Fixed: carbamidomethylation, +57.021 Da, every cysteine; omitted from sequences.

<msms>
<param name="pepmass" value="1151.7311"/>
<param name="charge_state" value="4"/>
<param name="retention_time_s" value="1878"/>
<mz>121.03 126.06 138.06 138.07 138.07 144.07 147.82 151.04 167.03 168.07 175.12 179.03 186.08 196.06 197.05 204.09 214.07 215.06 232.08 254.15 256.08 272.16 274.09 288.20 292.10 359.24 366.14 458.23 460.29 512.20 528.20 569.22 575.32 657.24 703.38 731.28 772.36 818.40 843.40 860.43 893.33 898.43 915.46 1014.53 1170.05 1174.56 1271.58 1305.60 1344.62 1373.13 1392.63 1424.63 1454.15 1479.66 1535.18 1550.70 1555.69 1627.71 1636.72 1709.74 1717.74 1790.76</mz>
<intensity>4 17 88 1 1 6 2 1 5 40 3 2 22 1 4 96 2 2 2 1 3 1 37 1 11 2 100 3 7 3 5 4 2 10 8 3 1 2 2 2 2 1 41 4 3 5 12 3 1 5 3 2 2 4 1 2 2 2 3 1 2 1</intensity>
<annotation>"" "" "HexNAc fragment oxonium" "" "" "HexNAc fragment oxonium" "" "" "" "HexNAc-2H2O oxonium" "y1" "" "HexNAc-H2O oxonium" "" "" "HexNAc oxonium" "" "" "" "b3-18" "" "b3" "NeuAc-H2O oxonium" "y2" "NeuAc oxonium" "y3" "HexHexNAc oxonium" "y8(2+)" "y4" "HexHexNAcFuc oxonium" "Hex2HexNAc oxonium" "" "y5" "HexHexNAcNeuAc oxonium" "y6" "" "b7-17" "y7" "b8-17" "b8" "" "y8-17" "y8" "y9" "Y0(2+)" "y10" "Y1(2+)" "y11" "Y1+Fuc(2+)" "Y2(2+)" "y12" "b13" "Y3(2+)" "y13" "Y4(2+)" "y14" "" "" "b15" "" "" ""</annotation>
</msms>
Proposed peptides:
  GLTFQQN(HexNAc5Hex5Fuc1NeuAc1)ASSMCVPDQDTAIR with an M+2 precursor 0.90
Theoretical neutral mass: 4600.8825 Da
Backbone bonds with an ion: 15 of 20
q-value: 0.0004
Neutral mass: 4602.895 Da (M+2 peak)

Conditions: Material from Homo sapiens was analysed. Sample conditions: material: blood plasma, purified IgG; clinical group: prostate carcinoma; extract: HILIC N-glycopeptide enrichment. Digestion was done with trypsin. Run on Orbitrap Fusion Lumos, fragmented with HCD.